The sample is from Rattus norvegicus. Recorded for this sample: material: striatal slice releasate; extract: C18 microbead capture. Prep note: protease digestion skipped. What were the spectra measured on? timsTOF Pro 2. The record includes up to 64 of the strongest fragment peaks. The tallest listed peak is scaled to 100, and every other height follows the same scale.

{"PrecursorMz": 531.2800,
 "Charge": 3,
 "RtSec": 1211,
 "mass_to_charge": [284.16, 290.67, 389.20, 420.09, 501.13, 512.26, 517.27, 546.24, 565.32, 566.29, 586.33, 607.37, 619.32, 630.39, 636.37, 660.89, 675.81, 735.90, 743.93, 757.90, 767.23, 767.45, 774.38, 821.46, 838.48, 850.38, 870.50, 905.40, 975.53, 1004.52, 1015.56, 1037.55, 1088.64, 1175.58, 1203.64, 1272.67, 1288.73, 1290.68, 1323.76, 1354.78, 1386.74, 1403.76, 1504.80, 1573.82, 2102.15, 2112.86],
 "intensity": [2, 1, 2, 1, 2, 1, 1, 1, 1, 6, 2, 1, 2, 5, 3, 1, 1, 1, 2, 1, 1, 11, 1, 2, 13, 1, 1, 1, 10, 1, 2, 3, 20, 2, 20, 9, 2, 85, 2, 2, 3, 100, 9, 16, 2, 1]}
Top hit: STLSDLHAHKLRVD (high)
Intensity explained: 81% | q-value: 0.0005 | Neutral mass: 1590.818 Da
Annotated peaks: 1403.76 [y12] | 1290.68 [y11] | 1088.64 [y9] | 1203.64 [b11] | 838.48 [y7] | 767.45 [y6] | 975.53 [y8] | 1504.80 [y13] | 1272.67 [y11-18] | 630.39 [y5] | 1386.74 [y12-17] | 821.46 [y7-17] | 389.20 [b4] | 284.16 [b3-18]